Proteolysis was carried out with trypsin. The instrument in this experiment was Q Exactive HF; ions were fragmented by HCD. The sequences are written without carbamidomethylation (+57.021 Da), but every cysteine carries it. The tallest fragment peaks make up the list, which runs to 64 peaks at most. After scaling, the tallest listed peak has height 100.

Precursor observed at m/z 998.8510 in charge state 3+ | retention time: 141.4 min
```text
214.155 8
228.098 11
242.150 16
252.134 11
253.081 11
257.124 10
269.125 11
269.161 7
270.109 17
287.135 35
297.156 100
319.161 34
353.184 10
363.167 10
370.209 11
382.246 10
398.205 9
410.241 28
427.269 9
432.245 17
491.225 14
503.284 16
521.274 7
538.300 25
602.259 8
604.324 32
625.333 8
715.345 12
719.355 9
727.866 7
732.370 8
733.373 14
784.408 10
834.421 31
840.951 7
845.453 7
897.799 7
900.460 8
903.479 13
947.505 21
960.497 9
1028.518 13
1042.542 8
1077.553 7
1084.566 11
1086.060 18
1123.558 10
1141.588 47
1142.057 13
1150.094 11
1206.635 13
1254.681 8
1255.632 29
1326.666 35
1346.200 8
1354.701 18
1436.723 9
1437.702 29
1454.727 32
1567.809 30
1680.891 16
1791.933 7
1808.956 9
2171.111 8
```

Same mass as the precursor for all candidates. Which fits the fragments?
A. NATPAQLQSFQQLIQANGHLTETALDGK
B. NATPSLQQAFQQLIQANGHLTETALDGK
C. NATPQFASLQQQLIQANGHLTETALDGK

A = NATPAQLQSFQQLIQANGHLTETALDGK. In terms of matched b and y ions, the counts are 24 for A, 21 for B and 20 for C.

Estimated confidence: 0.99
Matched peaks:
319.161 → y3 +DGK
432.245 → y4 +L
503.284 → y5 +A
733.373 → y7 +ET
834.421 → y8 +T
947.505 → y9 +L
1084.566 → y10 +H
1141.588 → y11 +G
1255.632 → y12 +N
1326.666 → y13 +A
1454.727 → y14 +Q
727.866 → y14²⁺
1567.809 → y15 +I
784.408 → y15²⁺
1680.891 → y16 +L
840.951 → y16²⁺
1808.956 → y17 +Q
1042.542 → y19²⁺ +FQ
2171.111 → y20 +S
1086.060 → y20²⁺
1150.094 → y21²⁺ +Q
1206.635 → y22²⁺ +L
1354.701 → y25²⁺ +PAQ
287.135 → b3 +NAT
1436.723 → y14-H2O
1437.702 → y14-NH3
719.355 → y14-NH3²⁺
1791.933 → y17-NH3
960.497 → y18-NH3²⁺
1077.553 → y20-NH3²⁺
1346.200 → y25-NH3²⁺
269.125 → b3-H2O
270.109 → b3-NH3
214.155 → int(QL-CO)
242.150 → int(QL)
257.124 → int(QQ)
297.156 → int(PAQ)
363.167 → int(QSF)
370.209 → int(QLQ)
398.205 → int(TPAQ)
410.241 → int(PAQL)
491.225 → int(QSFQ)
538.300 → int(PAQLQ)
625.333 → int(PAQLQS)